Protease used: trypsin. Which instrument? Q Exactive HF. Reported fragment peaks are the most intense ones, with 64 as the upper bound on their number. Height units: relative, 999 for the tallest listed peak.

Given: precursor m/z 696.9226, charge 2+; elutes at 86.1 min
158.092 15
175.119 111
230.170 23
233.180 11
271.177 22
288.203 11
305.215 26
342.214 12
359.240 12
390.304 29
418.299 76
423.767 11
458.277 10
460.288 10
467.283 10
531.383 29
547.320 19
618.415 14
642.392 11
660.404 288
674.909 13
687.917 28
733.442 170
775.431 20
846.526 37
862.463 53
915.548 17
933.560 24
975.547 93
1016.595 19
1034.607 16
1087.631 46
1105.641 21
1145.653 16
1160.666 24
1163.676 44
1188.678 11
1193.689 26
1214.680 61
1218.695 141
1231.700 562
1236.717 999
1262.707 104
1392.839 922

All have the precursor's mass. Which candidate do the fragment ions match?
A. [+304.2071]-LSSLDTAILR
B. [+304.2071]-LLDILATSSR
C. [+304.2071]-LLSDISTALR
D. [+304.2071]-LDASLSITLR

Which one? C, [+304.2071]-LLSDISTALR. Ion types: b and y; matched: 5 for A, 5 for B, 17 for C and 5 for D.

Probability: 0.99
Matched peaks: y1-NH3 (158.092) | y1 (175.119) | y2-NH3 (271.177) | y2 (288.203) | tag ion (305.215) | y3-NH3 (342.214) | y3 (359.240) | a1 (390.304) | b1 (418.299) | y4 (460.288) | b2 (531.383) | y5 (547.320) | b3 (618.415) | y6-H2O (642.392) | y6 (660.404) | precursor-H2O++ (687.917) | b4 (733.442) | y7 (775.431) | b5 (846.526) | y8 (862.463) | b6-H2O (915.548) | b6 (933.560) | y9 (975.547) | b7-H2O (1016.595) | b7 (1034.607) | b8-H2O (1087.631) | b8 (1105.641) | precursor (1392.839)